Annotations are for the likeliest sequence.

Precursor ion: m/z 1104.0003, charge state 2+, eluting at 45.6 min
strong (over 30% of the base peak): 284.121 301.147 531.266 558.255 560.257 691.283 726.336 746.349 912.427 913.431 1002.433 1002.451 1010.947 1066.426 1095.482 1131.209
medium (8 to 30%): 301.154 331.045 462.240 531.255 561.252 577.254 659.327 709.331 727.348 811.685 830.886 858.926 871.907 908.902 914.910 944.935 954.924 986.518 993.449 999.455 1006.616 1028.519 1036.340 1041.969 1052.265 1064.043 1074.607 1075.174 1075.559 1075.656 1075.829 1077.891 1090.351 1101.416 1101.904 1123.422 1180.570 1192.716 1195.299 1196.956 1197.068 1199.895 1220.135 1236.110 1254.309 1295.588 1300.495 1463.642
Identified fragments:
* 301.15 = y3+ +NPA
* 531.26 = y5+ +VM
* 659.33 = y6+ +Q
* 746.35 = y7+ +S
* 1295.59 = y12+
* 462.24 = b4+
* 726.34 = b6+ +YT
* 912.43 = b7+ +W
* 999.46 = b8+ +S
* 1010.95 = b17++
* 284.12 = y3-NH3+
* 1463.64 = y13-H2O+
* 709.33 = b6-NH3+
* 944.94 = b16-H2O++
* 1002.43 = b17-NH3++
* 1095.48 = p-NH3++
Proposed peptide: AFDKYTWSSLMMSQVMNPA
Assignment confidence: 0.99
Modified residues: none
Formula: C98H147N23O29S3
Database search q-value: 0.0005
Measured neutral mass: 2205.986 Da
Order taken from the database: A1-K4, Y5-T6, S9-M12, V15-M16, P18-A19

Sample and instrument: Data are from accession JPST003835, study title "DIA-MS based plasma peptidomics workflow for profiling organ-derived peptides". Sampled organism(s): Mus musculus. Conditions of this sample: material: plasma; extract: endogenous peptide extract. Data were acquired on peptides that had not been treated with a protease. These spectra were measured on timsTOF HT.